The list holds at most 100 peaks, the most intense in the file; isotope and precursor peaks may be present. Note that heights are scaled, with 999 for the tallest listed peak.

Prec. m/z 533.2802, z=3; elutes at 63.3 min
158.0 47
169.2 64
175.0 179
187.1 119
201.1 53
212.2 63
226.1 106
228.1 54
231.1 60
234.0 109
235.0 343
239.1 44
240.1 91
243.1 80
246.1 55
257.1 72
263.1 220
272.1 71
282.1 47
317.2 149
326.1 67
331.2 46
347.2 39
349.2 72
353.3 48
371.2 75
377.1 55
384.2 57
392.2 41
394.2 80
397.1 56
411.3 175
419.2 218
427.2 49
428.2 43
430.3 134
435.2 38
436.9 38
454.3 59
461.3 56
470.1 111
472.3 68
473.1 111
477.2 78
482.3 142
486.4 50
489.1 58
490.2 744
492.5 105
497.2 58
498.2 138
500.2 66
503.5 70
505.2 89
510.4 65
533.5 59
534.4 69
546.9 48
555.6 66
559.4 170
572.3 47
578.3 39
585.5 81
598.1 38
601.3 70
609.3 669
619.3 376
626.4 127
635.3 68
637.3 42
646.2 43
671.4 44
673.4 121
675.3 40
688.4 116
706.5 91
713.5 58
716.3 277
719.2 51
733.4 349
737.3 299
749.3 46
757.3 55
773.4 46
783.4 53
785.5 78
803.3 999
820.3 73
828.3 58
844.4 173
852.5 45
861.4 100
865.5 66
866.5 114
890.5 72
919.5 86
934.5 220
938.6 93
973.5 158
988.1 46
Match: VPAELVQQNEANASK
Certainty: 0.99
Mods: none | Precursor error: +5.0 ppm | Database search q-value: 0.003 | Protein's organism: Leishmania donovani | Measured neutral mass: 1596.819 Da | Stretches of unproven order: V1-E4, N12-A13, S14-K15
Annotation: y5 490.2, b6 609.3, y6 619.3, y7 733.4, b7 737.3, y7-NH3 716.3, y4 419.2, a5 482.3, y2 234.0, y8 861.4, a3 240.1, b8 865.5, b5 510.4, b4 397.1

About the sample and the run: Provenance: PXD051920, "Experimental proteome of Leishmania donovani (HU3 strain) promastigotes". The sample was prepared from Leishmania donovani. Proteins were proteolysed with trypsin. Acquisition was done on LTQ Orbitrap Velos. Low-resolution MS/MS; allow 0.5 m/z on fragment masses.